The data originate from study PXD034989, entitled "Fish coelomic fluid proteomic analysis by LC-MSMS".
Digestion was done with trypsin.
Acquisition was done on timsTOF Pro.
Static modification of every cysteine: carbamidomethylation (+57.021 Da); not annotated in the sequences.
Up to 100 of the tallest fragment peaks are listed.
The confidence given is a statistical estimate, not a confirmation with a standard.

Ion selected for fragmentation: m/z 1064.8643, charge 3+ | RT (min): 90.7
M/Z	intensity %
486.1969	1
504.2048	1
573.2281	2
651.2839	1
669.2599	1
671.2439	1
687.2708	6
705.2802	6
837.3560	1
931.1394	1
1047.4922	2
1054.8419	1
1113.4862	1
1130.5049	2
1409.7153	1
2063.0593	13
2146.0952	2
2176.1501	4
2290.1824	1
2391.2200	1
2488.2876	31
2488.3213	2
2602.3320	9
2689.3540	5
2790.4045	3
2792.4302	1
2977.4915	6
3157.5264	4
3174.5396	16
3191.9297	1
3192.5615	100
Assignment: ESWTSNPTNLPSVLQQIHLPIADQSTCR
Est. probability: 90%
Mods: only the fixed ones | Chemical formula: C137H218N40O46S | Calculated monoisotopic mass: 3191.5670 Da | Bond coverage: 11 of 27 | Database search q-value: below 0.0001 | Neutral mass: 3191.571 Da | Order not shown by the fragments: E1-W3, P11-L19, P20-I21, A22-D23, Q24-R28
Annotation:
m/z 486.1969: b4-H2O
m/z 504.2048: b4
m/z 573.2281: b5-H2O
m/z 651.2839: y5
m/z 687.2708: b6-H2O
m/z 705.2802: b6
m/z 837.3560: y7
m/z 1047.4922: y9
m/z 1113.4862: b10-NH3
m/z 1130.5049: b10
m/z 2063.0593: y18
m/z 2146.0952: b19
m/z 2176.1501: y19
m/z 2290.1824: y20
m/z 2391.2200: y21
m/z 2488.2876: y22
m/z 2602.3320: y23
m/z 2689.3540: y24
m/z 2790.4045: y25
m/z 3192.5615: parent